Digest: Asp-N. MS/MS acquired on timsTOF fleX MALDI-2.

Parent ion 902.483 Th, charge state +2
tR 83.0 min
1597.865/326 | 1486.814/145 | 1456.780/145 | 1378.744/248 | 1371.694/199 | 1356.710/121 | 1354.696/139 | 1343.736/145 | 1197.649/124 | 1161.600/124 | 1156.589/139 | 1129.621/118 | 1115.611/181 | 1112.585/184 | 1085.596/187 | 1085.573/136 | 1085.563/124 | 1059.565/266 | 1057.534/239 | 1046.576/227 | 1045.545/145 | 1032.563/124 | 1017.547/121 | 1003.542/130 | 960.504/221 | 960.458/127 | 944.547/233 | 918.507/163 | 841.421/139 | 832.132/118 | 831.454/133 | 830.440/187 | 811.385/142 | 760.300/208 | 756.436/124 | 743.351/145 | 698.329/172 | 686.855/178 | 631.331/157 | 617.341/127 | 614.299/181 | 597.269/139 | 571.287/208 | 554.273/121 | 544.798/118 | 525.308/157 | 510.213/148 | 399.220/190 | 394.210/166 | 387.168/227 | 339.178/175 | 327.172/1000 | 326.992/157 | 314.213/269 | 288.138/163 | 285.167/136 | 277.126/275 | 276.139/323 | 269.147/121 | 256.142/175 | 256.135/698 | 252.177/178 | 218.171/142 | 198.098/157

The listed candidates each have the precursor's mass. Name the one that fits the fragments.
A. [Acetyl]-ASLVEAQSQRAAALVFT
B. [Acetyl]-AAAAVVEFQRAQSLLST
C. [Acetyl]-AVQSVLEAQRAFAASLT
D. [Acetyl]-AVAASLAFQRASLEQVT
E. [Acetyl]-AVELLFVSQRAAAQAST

[Acetyl]-AAAAVVEFQRAQSLLST, listed as B. The number of matched b and y ions is 1 for A, 8 for B, 0 for C, 0 for D and 1 for E.

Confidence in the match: 99%
What each peak is:
m/z 327.172: b4
m/z 399.220: internal-AVVE
m/z 525.308: b6
m/z 631.331: y6-NH3
m/z 1003.542: y9
m/z 1085.573: b10
m/z 1156.589: b11
m/z 1354.696: b13-NH3
m/z 1371.694: b13
m/z 1378.744: y12
m/z 1597.865: b15